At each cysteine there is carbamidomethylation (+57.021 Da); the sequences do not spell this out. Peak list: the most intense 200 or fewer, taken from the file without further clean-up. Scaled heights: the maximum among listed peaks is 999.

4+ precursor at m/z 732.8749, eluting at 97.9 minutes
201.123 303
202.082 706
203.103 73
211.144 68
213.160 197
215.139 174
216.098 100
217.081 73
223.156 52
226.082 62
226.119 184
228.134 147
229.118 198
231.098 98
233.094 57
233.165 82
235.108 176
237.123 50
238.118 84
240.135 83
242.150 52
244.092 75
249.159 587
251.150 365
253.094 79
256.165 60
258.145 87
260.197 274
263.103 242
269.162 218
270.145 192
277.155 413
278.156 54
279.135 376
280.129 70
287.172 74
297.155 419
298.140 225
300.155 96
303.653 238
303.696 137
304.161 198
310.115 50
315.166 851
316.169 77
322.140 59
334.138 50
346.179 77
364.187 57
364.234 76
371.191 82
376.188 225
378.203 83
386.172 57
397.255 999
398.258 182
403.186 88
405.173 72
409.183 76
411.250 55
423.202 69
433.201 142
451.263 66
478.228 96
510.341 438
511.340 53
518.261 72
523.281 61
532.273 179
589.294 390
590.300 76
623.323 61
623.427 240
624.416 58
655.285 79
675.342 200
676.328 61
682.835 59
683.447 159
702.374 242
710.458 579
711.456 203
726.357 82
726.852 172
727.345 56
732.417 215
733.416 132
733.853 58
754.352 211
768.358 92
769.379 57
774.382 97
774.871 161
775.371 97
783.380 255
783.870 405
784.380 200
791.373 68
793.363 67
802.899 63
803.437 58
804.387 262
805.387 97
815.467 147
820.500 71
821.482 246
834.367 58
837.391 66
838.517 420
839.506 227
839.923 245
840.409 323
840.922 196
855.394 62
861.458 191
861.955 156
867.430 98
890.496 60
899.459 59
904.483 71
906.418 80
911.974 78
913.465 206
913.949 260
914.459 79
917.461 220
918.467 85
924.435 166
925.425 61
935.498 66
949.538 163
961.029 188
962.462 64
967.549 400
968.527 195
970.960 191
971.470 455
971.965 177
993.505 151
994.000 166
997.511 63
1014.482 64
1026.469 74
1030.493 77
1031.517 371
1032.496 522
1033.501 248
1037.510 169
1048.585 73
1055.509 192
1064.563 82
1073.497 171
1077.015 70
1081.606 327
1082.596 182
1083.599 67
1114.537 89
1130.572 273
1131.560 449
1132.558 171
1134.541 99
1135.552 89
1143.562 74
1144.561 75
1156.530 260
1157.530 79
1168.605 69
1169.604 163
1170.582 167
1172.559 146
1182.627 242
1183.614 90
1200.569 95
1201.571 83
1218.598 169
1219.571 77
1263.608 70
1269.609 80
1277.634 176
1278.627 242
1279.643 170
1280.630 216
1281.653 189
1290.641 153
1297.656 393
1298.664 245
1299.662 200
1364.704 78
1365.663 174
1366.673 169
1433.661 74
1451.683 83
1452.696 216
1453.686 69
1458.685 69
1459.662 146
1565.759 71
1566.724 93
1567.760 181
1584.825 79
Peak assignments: 260.197 y2 +LK, 397.255 y3 +H, 510.341 y4 +I, 623.427 y5 +L, 710.458 y6 +S, 838.517 y7 +Q, 967.549 y8 +E, 1081.606 y9 +N, 1182.627 y10 +T, 1297.656 y11 +D, 1584.825 y14 +TSV, 1169.604 y21++, 202.082 b2 +NS, 315.166 b3 +L, 478.228 b4 +Y, 993.505 b9, 1130.572 b10 +H, 924.435 b17++, 303.696 y5-NH3++, 820.500 y7-H2O, 821.482 y7-NH3, 411.250 y7-NH3++, 949.538 y8-H2O, 1064.563 y9-NH3, 1280.630 y11-NH3, 297.155 b3-H2O, 298.140 b3-NH3, 675.342 b6-NH3, 287.172 a3, 310.115 GHD internal, 346.179 LTM internal, 364.187 SLY internal, 364.234 LIH internal, 378.203 YLT internal, 409.183 GHDV internal, 451.263 SLIH internal, 316.169 b3 iso1, 398.258 y3 iso1, 511.340 y4 iso1, 711.456 y6 iso1, 1298.664 y11 iso1, 1299.662 y11 iso2
Peptide: NSLYLTMLGHDVTSVDTNEQSLIHLK
Reliability: firm
Runners-up: none in contention
Modifications: none; Formula: C127H206N34O43S; Mass error: +0.2 ppm; Explained intensity: 31%; Bond coverage: 17 of 25; Residues the ladder does not order: N1-S2, T6-G9, D11-V12, T13-V15, L25-K26

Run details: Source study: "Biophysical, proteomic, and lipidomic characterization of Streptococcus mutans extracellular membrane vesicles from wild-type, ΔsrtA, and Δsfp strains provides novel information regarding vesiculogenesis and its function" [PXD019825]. Sample source (organism): Streptococcus mutans serotype C. Sample conditions: material: cytoplasmic membrane; medium: Terleckyj defined medium; genotype: wild type. Proteolysis was carried out with trypsin. Data were collected on Q Exactive HF.